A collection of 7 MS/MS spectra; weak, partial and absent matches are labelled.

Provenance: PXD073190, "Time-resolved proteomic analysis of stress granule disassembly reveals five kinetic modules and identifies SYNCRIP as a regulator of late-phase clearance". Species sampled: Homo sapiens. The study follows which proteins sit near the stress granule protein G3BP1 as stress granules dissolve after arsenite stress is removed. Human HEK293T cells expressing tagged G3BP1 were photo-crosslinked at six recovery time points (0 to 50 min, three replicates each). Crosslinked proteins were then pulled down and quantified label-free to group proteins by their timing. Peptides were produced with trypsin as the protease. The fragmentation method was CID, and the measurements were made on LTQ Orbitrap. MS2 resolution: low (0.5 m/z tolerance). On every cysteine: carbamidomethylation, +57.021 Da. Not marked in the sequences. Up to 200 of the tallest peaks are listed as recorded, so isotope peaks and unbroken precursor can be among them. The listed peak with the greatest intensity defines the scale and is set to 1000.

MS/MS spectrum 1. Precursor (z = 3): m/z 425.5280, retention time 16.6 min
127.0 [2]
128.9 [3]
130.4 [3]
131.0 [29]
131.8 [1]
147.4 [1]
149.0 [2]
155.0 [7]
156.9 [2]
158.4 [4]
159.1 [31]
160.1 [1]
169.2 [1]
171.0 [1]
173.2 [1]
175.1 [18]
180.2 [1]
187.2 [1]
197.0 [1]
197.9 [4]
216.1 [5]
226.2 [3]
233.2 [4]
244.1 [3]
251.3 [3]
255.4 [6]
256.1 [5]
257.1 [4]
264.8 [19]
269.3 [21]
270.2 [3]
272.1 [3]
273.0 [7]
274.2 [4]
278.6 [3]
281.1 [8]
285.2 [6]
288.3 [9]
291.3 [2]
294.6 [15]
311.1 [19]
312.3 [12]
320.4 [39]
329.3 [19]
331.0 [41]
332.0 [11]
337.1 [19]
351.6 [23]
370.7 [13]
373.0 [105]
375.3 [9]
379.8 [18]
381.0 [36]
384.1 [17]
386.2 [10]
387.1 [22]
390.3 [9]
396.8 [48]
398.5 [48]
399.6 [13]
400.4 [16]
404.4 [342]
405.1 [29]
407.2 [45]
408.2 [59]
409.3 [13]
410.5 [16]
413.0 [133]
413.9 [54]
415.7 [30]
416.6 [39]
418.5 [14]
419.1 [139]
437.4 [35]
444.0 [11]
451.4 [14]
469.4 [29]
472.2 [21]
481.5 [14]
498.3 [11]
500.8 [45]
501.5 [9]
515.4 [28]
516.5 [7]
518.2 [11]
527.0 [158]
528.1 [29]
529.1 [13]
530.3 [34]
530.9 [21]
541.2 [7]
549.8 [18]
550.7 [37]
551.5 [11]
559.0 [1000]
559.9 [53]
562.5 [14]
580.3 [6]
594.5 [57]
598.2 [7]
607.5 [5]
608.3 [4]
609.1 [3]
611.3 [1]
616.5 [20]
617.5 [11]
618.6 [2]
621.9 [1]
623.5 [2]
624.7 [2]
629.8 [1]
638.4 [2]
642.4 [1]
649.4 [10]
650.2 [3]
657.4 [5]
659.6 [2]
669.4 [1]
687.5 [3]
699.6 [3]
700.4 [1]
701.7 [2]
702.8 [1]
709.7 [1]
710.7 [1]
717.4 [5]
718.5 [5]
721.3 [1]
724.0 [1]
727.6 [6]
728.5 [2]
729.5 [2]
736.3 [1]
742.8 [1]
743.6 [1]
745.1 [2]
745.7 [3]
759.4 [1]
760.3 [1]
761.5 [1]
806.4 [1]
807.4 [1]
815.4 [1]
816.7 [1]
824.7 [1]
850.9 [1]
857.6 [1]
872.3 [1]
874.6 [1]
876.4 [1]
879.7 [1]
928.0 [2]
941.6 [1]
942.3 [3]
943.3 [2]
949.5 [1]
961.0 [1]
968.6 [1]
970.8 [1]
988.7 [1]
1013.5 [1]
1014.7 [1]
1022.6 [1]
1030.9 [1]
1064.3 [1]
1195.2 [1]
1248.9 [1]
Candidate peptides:
* SAGWREHM[Oxidation]ER (firm, 99%)
Backbone bonds with an ion: 5 of 9
Protein's organism: Homo sapiens
Annotated peaks: 131.0 is a2, 373.0 is y8+++, 396.8 is y9+++, 413.0 is b7++, 437.4 is y6++, 530.3 is y7++, 559.0 is y8++, 594.5 is y9++

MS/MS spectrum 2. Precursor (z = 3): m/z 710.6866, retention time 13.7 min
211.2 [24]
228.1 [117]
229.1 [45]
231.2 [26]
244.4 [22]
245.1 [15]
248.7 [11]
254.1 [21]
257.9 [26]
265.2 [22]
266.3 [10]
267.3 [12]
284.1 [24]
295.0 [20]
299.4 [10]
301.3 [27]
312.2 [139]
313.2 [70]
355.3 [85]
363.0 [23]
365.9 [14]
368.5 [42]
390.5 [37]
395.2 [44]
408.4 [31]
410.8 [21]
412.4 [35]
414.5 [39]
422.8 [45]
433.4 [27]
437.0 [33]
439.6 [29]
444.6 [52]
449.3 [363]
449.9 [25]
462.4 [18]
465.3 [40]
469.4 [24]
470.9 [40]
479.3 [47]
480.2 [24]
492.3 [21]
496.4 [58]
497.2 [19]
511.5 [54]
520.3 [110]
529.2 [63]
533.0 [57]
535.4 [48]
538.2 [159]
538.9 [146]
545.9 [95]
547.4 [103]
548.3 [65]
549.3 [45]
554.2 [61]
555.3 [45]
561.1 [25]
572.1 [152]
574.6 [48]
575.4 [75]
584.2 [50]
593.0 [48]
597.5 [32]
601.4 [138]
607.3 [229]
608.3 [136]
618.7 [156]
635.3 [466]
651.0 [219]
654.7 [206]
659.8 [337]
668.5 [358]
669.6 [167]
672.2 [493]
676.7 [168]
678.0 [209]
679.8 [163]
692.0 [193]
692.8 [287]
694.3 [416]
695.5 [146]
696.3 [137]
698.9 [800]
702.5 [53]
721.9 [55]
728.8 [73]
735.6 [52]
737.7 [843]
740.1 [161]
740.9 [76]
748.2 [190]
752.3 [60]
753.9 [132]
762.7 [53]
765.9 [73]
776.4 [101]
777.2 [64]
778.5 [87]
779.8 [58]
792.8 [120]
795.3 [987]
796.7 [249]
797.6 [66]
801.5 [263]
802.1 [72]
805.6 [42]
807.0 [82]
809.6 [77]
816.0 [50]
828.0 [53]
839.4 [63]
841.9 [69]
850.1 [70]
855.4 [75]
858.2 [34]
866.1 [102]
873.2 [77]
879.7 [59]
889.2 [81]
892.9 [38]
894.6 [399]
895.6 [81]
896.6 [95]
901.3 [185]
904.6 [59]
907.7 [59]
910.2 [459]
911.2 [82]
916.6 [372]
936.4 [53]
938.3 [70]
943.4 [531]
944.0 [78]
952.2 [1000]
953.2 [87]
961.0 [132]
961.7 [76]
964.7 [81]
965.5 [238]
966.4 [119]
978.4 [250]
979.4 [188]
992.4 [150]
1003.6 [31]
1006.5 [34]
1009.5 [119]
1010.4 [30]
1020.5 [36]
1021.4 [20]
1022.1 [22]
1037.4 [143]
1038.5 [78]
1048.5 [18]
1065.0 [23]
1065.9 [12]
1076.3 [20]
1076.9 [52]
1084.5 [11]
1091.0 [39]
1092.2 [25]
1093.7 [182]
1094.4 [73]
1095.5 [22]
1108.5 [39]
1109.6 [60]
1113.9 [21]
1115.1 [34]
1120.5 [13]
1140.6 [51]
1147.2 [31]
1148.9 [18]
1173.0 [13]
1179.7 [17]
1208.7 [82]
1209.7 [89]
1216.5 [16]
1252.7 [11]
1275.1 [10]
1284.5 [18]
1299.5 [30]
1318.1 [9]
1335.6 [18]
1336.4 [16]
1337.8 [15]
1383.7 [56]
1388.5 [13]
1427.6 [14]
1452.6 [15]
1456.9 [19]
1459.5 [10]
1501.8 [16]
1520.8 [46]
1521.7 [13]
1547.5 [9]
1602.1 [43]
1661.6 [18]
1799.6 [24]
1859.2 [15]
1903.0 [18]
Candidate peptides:
* VQATEKHQDQAVTSSAHHR (firm, 99%)
Backbone bonds with an ion: 17 of 18
Protein's organism: Homo sapiens
Annotated peaks: 211.2 is b2-NH3, 228.1 is b2, 312.2 is y2, 449.3 is y3, 520.3 is y4, 529.2 is b5, 547.4 is y10++, 607.3 is y5, 618.7 is b11++, 635.3 is y17+++, 668.5 is b12++, 678.0 is y18+++, 694.3 is y6, 695.5 is y6 iso1, 737.7 is y13++, 776.4 is b7-H2O, 777.2 is b7-H2O iso1, 795.3 is y7, 801.5 is y14++, 866.1 is y15++, 894.6 is y8, 895.6 is y8 iso1, 910.2 is b17++, 916.6 is y16++, 952.2 is y17++, 965.5 is y9, 966.4 is y9 iso1, 978.4 is b18++, 1037.4 is b9, 1038.5 is b9 iso1, 1093.7 is y10, 1208.7 is y11

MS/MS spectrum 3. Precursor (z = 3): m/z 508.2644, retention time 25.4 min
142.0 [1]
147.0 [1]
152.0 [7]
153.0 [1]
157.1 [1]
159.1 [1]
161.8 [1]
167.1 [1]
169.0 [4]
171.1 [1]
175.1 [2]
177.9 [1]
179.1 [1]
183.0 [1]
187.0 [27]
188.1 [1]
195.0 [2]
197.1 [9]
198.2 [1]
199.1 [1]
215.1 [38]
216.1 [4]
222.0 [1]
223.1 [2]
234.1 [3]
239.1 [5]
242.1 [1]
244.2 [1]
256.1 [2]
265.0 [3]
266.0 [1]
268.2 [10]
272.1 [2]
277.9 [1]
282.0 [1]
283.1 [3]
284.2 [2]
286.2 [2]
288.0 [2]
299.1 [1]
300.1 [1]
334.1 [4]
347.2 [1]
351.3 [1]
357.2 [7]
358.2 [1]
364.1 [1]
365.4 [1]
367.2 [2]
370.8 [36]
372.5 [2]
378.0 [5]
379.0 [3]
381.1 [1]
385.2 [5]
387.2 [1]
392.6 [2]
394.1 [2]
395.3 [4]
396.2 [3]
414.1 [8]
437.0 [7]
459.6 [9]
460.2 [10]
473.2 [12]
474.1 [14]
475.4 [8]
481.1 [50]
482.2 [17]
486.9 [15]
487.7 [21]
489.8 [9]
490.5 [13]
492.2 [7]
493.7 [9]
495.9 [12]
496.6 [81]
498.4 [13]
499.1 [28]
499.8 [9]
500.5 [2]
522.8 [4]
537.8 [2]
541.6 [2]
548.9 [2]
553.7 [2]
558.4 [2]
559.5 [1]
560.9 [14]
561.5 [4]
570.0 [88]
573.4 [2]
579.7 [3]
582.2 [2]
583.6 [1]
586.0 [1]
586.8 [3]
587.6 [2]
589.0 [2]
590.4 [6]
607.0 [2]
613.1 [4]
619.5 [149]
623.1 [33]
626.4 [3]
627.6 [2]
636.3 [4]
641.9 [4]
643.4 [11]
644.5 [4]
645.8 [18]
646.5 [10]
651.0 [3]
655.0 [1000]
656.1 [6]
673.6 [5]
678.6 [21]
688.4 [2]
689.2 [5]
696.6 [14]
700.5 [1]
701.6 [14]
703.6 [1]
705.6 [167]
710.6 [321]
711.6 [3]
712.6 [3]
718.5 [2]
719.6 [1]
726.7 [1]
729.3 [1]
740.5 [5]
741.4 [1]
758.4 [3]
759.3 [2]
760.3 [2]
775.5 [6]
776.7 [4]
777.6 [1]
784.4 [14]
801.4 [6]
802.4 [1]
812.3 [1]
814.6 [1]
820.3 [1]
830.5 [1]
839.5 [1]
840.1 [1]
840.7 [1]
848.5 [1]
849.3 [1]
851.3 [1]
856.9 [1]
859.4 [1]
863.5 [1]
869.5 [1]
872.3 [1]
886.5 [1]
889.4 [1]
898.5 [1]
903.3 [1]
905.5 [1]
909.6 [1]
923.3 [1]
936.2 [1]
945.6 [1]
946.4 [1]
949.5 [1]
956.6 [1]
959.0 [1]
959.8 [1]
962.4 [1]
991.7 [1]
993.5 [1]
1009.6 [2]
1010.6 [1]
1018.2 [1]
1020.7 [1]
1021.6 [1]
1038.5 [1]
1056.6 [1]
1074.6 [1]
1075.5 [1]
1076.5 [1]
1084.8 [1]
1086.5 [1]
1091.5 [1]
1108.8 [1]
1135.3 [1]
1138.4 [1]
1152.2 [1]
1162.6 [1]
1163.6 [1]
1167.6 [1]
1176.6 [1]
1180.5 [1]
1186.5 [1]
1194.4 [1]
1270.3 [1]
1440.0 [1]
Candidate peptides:
* LTAVEGSM[Oxidation]KENISK (good, 90%)
Backbone bonds with an ion: 4 of 13
Protein's organism: Homo sapiens
Annotated peaks: 187.0 is a2, 215.1 is b2, 496.6 is y9-H2O++ or y9-NH3++, 570.0 is y10++, 619.5 is y11++, 655.0 is y12++, 705.6 is y13++

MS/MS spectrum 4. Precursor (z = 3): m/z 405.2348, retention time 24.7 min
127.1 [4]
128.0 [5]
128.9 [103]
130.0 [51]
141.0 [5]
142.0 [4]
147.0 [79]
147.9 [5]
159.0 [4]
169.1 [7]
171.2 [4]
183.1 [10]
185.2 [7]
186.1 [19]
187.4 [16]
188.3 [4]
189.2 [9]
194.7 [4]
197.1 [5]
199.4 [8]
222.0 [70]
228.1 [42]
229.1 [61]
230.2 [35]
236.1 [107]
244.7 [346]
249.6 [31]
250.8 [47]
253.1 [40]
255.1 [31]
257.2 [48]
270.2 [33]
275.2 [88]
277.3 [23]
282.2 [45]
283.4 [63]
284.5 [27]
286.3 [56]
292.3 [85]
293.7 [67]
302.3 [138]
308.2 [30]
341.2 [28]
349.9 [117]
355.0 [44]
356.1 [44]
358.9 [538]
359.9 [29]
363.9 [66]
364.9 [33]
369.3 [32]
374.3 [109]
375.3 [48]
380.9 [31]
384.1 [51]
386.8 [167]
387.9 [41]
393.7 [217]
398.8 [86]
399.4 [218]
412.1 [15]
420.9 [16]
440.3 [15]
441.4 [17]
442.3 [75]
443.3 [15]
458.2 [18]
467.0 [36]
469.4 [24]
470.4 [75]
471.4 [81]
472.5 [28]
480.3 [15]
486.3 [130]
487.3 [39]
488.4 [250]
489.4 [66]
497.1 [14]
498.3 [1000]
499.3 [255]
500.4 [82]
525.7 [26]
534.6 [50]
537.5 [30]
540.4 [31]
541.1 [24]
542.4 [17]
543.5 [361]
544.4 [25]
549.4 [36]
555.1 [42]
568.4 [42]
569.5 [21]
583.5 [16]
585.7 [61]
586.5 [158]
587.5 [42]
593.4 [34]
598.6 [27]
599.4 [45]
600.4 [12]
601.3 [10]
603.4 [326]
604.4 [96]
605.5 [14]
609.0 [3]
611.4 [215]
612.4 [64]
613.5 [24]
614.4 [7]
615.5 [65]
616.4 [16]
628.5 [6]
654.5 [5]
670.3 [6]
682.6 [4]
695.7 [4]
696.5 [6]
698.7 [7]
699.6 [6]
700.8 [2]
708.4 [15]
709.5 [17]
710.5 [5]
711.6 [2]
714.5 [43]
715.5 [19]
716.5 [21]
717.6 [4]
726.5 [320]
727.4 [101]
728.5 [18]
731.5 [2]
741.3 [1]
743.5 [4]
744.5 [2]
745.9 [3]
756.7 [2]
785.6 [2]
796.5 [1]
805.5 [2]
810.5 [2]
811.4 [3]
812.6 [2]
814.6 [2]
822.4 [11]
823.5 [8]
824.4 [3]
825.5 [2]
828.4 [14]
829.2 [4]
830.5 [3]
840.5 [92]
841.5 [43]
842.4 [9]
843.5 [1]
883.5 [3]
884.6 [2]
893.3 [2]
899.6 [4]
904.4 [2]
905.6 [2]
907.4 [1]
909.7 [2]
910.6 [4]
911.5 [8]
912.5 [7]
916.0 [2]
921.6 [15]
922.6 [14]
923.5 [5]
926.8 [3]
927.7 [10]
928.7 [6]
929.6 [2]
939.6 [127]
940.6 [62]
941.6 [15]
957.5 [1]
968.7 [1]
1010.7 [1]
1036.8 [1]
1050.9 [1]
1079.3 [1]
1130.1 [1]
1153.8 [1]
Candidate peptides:
* NNRILDELVK (firm, 99%)
Backbone bonds with an ion: 4 of 9
Protein's organism: Homo sapiens
Annotated peaks: 229.1 is b2, 244.7 is y4++, 302.3 is y5++, 349.9 is y6-H2O++, 358.9 is y6++, 363.9 is b6++, 399.4 is p-H2O+++, 471.4 is y4-NH3, 472.5 is y4-NH3 iso1, 488.4 is y4, 489.4 is y4 iso1, 498.3 is b4, 499.3 is b4 iso1, 593.4 is b5-H2O, 603.4 is y5, 604.4 is y5 iso1, 611.4 is b5, 612.4 is b5 iso1, 716.5 is y6, 717.6 is y6 iso1, 726.5 is b6, 727.4 is b6 iso1

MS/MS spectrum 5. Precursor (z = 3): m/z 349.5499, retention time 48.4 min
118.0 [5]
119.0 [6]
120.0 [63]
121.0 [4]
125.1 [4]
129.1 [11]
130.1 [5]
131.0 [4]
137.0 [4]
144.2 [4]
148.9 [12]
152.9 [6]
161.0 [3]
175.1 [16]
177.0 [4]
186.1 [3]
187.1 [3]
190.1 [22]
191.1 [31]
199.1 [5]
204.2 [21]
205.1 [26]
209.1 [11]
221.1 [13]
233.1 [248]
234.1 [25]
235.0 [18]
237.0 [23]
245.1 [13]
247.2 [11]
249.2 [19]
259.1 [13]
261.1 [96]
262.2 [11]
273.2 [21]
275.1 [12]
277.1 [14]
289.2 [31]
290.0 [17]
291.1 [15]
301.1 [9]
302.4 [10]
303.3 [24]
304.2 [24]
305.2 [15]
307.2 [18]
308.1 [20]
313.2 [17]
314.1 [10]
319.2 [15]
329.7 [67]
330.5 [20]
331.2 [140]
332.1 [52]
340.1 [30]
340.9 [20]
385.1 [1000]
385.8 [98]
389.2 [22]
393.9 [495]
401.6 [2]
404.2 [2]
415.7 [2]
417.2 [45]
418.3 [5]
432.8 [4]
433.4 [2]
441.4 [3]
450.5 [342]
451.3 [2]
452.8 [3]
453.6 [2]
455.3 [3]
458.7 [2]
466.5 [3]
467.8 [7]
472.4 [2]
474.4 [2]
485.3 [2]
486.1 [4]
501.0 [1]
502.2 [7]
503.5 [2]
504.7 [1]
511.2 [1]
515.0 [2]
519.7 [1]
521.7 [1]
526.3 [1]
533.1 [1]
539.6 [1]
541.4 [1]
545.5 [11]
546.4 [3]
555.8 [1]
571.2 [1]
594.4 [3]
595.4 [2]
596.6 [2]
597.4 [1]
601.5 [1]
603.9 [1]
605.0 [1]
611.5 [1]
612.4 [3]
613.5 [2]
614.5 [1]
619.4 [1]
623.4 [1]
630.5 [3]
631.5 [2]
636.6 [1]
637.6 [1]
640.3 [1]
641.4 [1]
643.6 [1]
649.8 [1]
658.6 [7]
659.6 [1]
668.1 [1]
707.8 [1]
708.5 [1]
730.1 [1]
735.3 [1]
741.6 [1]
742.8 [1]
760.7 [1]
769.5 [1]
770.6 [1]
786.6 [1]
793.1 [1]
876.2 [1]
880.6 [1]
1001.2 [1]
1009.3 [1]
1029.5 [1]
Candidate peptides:
* FIQLKLER (firm, 99%)
Backbone bonds with an ion: 5 of 7
Protein's organism: Homo sapiens
Annotated peaks: 233.1 is a2, 261.1 is b2, 273.2 is y4++, 329.7 is y5++, 385.1 is y6-H2O++ or y6-NH3++, 389.2 is b3, 393.9 is y6++, 417.2 is y3, 418.3 is y3 iso1, 450.5 is y7++

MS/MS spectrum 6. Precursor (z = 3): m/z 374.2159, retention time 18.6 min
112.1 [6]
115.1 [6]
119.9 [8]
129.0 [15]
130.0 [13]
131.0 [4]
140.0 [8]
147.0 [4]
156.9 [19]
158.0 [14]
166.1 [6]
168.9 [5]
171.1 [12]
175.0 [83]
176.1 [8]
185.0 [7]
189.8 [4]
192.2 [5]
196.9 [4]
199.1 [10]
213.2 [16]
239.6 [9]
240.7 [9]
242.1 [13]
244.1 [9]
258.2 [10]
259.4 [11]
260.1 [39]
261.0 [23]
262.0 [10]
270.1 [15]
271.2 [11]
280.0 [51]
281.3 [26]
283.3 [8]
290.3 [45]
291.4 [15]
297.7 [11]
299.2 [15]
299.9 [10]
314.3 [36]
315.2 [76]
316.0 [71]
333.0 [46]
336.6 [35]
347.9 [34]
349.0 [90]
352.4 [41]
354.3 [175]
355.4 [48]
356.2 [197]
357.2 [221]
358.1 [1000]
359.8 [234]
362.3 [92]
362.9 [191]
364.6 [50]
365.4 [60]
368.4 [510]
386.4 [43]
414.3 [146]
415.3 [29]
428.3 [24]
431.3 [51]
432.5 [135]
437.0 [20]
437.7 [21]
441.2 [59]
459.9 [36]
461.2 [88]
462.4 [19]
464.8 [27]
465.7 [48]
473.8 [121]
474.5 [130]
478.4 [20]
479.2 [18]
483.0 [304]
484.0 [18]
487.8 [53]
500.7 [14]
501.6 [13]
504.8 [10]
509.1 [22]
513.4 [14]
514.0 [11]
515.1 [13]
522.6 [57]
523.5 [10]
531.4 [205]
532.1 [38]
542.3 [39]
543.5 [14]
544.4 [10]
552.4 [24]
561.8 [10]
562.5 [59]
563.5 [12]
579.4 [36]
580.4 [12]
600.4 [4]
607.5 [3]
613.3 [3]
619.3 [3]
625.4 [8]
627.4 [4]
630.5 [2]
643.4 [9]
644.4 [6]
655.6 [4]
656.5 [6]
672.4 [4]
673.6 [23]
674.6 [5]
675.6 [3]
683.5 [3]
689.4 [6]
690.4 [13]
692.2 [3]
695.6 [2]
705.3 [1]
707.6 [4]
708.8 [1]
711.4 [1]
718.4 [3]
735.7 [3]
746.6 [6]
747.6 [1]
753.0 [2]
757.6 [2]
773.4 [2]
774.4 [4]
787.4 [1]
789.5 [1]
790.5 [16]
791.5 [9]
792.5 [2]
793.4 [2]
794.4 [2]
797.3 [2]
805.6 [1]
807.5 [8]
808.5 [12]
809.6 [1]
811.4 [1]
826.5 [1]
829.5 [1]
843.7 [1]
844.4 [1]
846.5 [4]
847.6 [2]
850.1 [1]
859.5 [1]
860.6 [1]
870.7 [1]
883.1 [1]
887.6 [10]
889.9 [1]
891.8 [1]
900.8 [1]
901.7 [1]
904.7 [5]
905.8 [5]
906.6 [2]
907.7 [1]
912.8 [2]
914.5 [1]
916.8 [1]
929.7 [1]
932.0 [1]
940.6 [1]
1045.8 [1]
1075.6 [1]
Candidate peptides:
* RTGVQTFRR (firm, 99%)
Backbone bonds with an ion: 6 of 8
Protein's organism: Homo sapiens
Annotated peaks: 175.0 is y1, 290.3 is y4++, 315.2 is b3, 354.3 is y5++, 368.4 is p-H2O+++, 414.3 is b4, 415.3 is b4 iso1, 432.5 is y7++, 461.2 is y3-NH3, 462.4 is y3-NH3 iso1, 464.8 is b8-H2O++, 473.8 is b8++ or y8-H2O++, 483.0 is y8++, 542.3 is b5, 579.4 is y4, 580.4 is y4 iso1

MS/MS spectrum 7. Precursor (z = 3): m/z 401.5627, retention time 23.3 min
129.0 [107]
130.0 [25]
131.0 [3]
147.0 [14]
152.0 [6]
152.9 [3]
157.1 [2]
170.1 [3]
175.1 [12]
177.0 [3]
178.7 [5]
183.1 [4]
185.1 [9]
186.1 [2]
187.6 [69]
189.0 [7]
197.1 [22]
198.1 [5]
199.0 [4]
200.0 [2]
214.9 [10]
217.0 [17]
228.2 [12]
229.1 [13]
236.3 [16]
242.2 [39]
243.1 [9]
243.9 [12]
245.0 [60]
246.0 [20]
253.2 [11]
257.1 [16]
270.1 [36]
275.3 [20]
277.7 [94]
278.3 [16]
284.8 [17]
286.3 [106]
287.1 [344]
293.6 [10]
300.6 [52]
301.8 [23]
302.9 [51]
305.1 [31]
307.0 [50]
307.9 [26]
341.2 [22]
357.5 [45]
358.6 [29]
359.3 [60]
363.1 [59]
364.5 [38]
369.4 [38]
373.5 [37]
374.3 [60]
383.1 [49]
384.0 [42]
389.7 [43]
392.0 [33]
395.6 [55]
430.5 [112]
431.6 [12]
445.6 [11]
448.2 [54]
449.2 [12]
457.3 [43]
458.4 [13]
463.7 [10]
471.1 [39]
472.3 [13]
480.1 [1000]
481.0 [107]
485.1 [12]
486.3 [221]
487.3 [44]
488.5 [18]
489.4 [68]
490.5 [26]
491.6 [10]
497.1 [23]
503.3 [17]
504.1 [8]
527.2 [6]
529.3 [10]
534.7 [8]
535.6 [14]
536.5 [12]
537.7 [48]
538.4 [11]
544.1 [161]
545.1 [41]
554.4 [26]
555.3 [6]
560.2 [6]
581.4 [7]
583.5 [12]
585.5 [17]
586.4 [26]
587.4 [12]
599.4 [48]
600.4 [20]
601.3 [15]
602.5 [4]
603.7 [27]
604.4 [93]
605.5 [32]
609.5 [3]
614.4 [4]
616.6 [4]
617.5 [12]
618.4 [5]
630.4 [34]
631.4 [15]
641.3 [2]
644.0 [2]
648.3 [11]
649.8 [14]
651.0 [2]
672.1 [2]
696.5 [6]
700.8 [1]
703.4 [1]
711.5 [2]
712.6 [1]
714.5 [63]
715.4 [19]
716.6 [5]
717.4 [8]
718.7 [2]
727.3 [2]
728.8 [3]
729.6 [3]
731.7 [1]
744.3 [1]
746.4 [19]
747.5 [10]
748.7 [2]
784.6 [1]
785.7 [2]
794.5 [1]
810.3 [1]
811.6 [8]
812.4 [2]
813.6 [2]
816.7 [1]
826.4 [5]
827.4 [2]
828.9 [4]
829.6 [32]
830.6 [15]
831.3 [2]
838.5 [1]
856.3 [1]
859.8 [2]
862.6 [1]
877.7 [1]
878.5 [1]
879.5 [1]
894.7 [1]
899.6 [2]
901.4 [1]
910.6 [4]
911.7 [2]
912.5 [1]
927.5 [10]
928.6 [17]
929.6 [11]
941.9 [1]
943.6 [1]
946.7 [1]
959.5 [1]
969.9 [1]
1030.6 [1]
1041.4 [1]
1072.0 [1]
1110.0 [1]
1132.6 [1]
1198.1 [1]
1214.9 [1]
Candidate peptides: not identified